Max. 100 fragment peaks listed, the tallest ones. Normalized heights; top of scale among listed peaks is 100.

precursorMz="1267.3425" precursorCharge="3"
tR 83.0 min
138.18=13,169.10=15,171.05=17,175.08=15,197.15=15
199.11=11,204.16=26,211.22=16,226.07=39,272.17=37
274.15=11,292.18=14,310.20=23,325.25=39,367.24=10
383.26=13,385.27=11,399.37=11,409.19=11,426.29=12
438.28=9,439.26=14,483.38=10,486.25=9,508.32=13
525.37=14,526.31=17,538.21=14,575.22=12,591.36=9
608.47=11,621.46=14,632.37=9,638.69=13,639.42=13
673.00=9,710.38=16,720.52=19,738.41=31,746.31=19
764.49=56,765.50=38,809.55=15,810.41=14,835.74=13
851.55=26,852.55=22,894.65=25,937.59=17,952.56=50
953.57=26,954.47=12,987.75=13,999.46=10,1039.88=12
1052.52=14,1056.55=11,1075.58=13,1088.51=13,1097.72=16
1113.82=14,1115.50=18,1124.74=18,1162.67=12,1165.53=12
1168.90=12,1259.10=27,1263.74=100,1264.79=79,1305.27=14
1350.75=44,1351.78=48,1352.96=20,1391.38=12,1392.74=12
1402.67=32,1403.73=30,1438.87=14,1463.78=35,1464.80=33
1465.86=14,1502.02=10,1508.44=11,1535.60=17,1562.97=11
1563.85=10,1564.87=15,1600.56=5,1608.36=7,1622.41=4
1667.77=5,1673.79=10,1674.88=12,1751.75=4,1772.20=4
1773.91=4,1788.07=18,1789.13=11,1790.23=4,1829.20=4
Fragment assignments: y1 +R at 175.08; y2 +P at 272.17; y3 +L at 385.27; y7 at 764.49; y8 +S at 851.55; y8 2+ at 426.29; y9 +T at 952.56; y12 +PTI at 1263.74; y12 2+ at 632.37; y13 +S at 1350.75; y14 +L at 1463.78; y15 +V at 1562.97; y17 +PQ at 1788.07; y17 2+ at 894.65; b5 at 526.31; b6 +L at 639.42; b7 +V at 738.41; b8 +A at 809.55; b9 +Q at 937.59; y3-H2O at 367.24; y4-H2O at 438.28; y4-NH3 at 439.26; b2-H2O at 211.22; b4-H2O at 409.19; b5-H2O at 508.32; b6-H2O at 621.46; b7-H2O at 720.52; y9 M+1 at 953.57; y12 M+1 at 1264.79; y14 M+1 at 1464.80; y15 M+1 at 1563.85; y17 M+1 at 1789.13
Putative peptide: EVTPVLVAQTQSSGPQTSTTPQVLSPTITSPPNALPR [90%]
Modifications: none
Error: +1.4 ppm
Share of listed intensity explained: 45%
Bond coverage: 16 of 36
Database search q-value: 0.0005
Source protein: Cell division cycle protein 27 homolog (Cdc27, A2A6Q5)
Taxon: Mus musculus
Stretches of unproven order: E1-V5, T10-T20, P21-Q22, P26-I28, P31-A34

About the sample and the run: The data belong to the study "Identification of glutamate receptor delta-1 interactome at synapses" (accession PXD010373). Sample: Mus musculus. Proteins were subjected to digestion with trypsin. These are HCD spectra acquired on Orbitrap Fusion Lumos. Fragment tolerance: 0.5 m/z.